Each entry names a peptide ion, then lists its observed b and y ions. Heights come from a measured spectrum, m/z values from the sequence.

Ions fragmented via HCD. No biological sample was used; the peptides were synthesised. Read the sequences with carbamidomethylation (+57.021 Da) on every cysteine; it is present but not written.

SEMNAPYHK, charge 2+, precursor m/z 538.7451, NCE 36
147.113, int 34.28 "y1"
217.082, int 100.00 "b2"
284.172, int 54.88 "y2"
348.122, int 4.91 "b3"
447.235, int 9.33 "y3"
533.202, int 4.03 "b5"
544.288, int 86.23 "y4"
615.325, int 41.67 "y5"
729.368, int 37.62 "y6"
860.408, int 43.53 "y7"

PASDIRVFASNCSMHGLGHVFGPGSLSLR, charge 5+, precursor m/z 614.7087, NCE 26
169.097, int 28.08 "b2"
175.119, int 5.73 "y1"
256.129, int 2.98 "b3"
320.674, int 1.87 "b6(2+)"
365.216, int 67.53 "y7(2+)"
370.208, int 2.43 "b7(2+)"
371.156, int 63.33 "b4"
375.235, int 7.14 "y3"
393.727, int 17.53 "y8(2+)"
467.261, int 12.85 "y9(2+)"
479.261, int 2.93 "b9(2+)"
488.319, int 6.34 "y4"
511.948, int 7.76 "y15(3+)"
516.795, int 9.05 "y10(2+)"
558.589, int 5.49 "b15(3+)"
575.351, int 6.35 "y5"
579.799, int 3.13 "b11(2+)"
613.836, int 2.28 "y12(2+)"
632.373, int 18.36 "y6"
634.298, int 12.10 "b18(3+)"
679.984, int 100.00 "b19(3+)"
698.888, int 10.87 "y14(2+)"
705.007, int 3.10 "y20(3+)"
713.007, int 15.54 "b20(3+)"
728.686, int 5.37 "y21(3+)"
729.425, int 43.73 "y7"
762.030, int 3.65 "b21(3+)"
767.418, int 14.58 "y15(2+)"
781.037, int 13.27 "b22(3+)"
786.447, int 78.71 "y8"
922.433, int 5.10 "b17(2+)"
933.515, int 35.03 "y9"
950.943, int 11.99 "b18(2+)"
1019.473, int 7.03 "b19(2+)"

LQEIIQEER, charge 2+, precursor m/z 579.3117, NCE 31
175.119, int 10.02 "y1"
242.150, int 53.52 "b2"
304.162, int 8.13 "y2"
337.677, int 2.00 "y5(2+)"
371.193, int 32.76 "b3"
394.219, int 1.71 "y6(2+)"
433.204, int 9.05 "y3"
458.740, int 0.76 "y7(2+)"
484.277, int 9.00 "b4"
522.770, int 3.96 "y8(2+)"
561.263, int 28.44 "y4"
597.361, int 1.03 "b5"
674.347, int 43.14 "y5"
787.431, int 31.49 "y6"
916.473, int 100.00 "y7"
1044.532, int 5.06 "y8"

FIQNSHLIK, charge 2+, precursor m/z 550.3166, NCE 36
147.113, int 71.24 "y1"
260.197, int 28.34 "y2"
261.160, int 33.25 "b2"
373.281, int 16.28 "y3"
510.340, int 23.55 "y4"
597.372, int 28.10 "y5"
711.415, int 50.63 "y6"
727.352, int 14.28 "b6"
839.473, int 100.00 "y7"
952.557, int 22.42 "y8"

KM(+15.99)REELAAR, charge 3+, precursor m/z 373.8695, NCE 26
175.119, int 58.11 "y1"
246.156, int 19.25 "y2"
281.144, int 3.61 "b4(2+)"
317.193, int 63.38 "y3"
345.666, int 4.08 "b5(2+)"
422.735, int 35.13 "y7(2+)"
430.277, int 35.64 "y4"
496.253, int 100.00 "y8(2+)"
559.320, int 13.04 "y5"
688.362, int 12.60 "y6"

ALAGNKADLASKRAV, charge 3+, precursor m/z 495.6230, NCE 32
185.128, int 34.45 "b2"
189.123, int 0.33 "y2"
237.163, int 0.53 "y4(2+)"
256.166, int 2.47 "b3"
280.679, int 4.90 "y5(2+)"
313.187, int 0.43 "b4"
316.198, int 6.26 "y6(2+)"
345.224, int 3.82 "y3"
371.198, int 5.57 "b8(2+)"
372.740, int 13.71 "y7(2+)"
427.230, int 0.37 "b5"
427.740, int 0.26 "b9(2+)"
430.253, int 1.09 "y8(2+)"
465.772, int 2.56 "y9(2+)"
473.319, int 4.46 "y4"
529.819, int 8.84 "y10(2+)"
555.325, int 0.53 "b6"
560.352, int 19.56 "y5"
586.841, int 5.68 "y11(2+)"
615.352, int 28.54 "y12(2+)"
626.362, int 0.61 "b7"
631.389, int 15.45 "y6"
650.870, int 100.00 "y13(2+)"
707.412, int 4.69 "y14(2+)"
741.389, int 9.01 "b8"
744.473, int 7.13 "y7"
854.473, int 1.63 "b9"
859.500, int 8.73 "y8"
925.510, int 0.17 "b10"
930.537, int 11.50 "y9"
1058.632, int 0.86 "y10"

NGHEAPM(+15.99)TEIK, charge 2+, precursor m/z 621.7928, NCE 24
147.113, int 6.99 "y1"
172.072, int 0.68 "b2"
260.197, int 12.43 "y2"
309.131, int 22.64 "b3"
389.239, int 0.91 "y3"
427.677, int 0.72 "b8(2+)"
438.173, int 19.56 "b4"
490.287, int 2.08 "y4"
492.198, int 5.18 "b9(2+)"
509.210, int 19.59 "b5"
536.261, int 100.00 "y9(2+)"
548.740, int 1.86 "b10(2+)"
564.771, int 11.44 "y10(2+)"
606.263, int 0.64 "b6"
637.323, int 0.65 "y5"
734.375, int 24.66 "y6"
753.298, int 1.71 "b7"
805.412, int 22.42 "y7"
854.346, int 0.75 "b8"
934.455, int 24.99 "y8"
983.389, int 10.23 "b9"
1071.514, int 1.13 "y9"
1096.473, int 5.93 "b10"

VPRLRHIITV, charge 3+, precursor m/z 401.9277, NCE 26
110.071, int 1.59 "immonium H"
118.086, int 19.74 "y1"
219.134, int 35.47 "y2"
311.711, int 1.16 "b5(2+)"
380.240, int 26.42 "b6(2+)"
436.783, int 67.72 "b7(2+)"
493.325, int 100.00 "b8(2+)"
543.848, int 57.42 "b9(2+)"
552.854, int 13.42 "y9(2+)"
622.415, int 2.77 "b5"

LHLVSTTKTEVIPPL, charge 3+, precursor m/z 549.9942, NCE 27
132.102, int 2.38 "y1"
229.155, int 40.41 "y2"
251.150, int 19.01 "b2"
326.207, int 100.00 "y3"
364.234, int 12.46 "b3"
439.292, int 0.75 "y4"
440.766, int 0.50 "b8(2+)"
463.303, int 6.84 "b4"
491.290, int 1.28 "b9(2+)"
549.824, int 7.15 "y10(2+)"
550.335, int 20.59 "b5"
555.811, int 11.35 "b10(2+)"
605.346, int 35.01 "b11(2+)"
651.382, int 2.27 "b6"
661.888, int 28.37 "b12(2+)"
699.416, int 0.43 "y13(2+)"
710.414, int 2.23 "b13(2+)"
752.430, int 2.11 "b7"
880.525, int 1.63 "b8"
981.573, int 0.39 "b9"
1110.615, int 2.01 "b10"
1209.684, int 6.44 "b11"

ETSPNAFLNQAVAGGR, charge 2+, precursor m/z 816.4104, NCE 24
175.119, int 1.53 "y1"
231.098, int 1.23 "b2"
232.140, int 3.19 "y2"
289.162, int 15.30 "y3"
318.130, int 1.63 "b3"
360.199, int 31.25 "y4"
415.182, int 0.30 "b4"
459.267, int 10.30 "y5"
516.783, int 0.52 "y10(2+)"
529.225, int 1.62 "b5"
530.305, int 11.66 "y6"
552.301, int 0.24 "y11(2+)"
600.262, int 5.89 "b6"
609.323, int 0.80 "y12(2+)"
657.849, int 100.00 "y13(2+)"
658.363, int 58.59 "y7"
701.365, int 33.03 "y14(2+)"
747.331, int 4.69 "b7"
751.889, int 0.98 "y15(2+)"
772.406, int 29.22 "y8"
860.415, int 3.01 "b8"
885.490, int 32.69 "y9"
974.458, int 0.92 "b9"
1032.558, int 30.91 "y10"
1102.516, int 1.10 "b10"
1103.596, int 9.48 "y11"
1173.553, int 1.12 "b11"
1217.639, int 3.79 "y12"
1272.622, int 2.13 "b12"
1314.691, int 7.95 "y13"
1343.659, int 1.25 "b13"
1400.680, int 0.26 "b14"
1401.723, int 1.97 "y14"
1457.702, int 0.15 "b15"

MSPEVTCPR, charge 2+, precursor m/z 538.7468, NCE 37
175.119, int 8.89 "y1"
219.080, int 7.65 "b2"
272.172, int 13.96 "y2"
429.711, int 31.42 "y7(2+)"
432.202, int 11.87 "y3"
473.227, int 1.28 "y8(2+)"
533.250, int 58.94 "y4"
632.318, int 100.00 "y5"
761.361, int 78.81 "y6"
858.414, int 47.27 "y7"
945.446, int 9.31 "y8"